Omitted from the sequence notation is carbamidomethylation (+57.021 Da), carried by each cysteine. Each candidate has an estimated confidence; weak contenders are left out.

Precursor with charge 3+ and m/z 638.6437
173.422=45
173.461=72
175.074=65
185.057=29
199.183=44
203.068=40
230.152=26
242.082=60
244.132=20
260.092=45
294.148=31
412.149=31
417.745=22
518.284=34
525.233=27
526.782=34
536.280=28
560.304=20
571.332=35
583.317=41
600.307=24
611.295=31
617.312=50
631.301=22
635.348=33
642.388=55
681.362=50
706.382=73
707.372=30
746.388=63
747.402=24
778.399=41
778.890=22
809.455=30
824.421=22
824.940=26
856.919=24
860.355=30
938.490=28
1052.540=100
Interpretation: DSGVDKEEGYKAVELM(ox)K
Estimated confidence: 99%
PTMs: oxidation on M16
Calculated mass: 1912.9088 Da
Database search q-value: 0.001
Source protein: Phosphoribosylformylglycinamidine cyclo-ligase (purM, Q8REV3)
Protein positions: 7-23
Organism: Fusobacterium nucleatum
Measured neutral mass: 1912.909 Da
Annotation: {"y6": 706.382, "a2": 175.074, "b3-H2O": 242.082, "y6-CH4SO": 642.388, "p-CH4SO+++": 617.312, "b3": 260.092, "y13++": 778.399, "y10-H2O++": 583.317, "b2": 203.068, "y5": 635.348, "y2": 294.148, "b8": 860.355, "b2-H2O": 185.057, "y4": 536.280, "y2-CH4SO": 230.152, "y16+++": 600.307, "b12-H2O++": 631.301, "y7++": 417.745, "internal SGV": 244.132}

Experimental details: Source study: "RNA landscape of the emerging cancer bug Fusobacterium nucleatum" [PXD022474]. The sample comes from Fusobacterium nucleatum subsp. nucleatum ATCC 23726. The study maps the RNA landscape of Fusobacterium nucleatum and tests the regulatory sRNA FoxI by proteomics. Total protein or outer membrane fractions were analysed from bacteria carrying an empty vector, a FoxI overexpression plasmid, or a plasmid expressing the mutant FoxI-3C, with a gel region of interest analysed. Conditions of this sample: strain: ATCC 23726. The protease used was trypsin. Instrument: Orbitrap Fusion, HCD.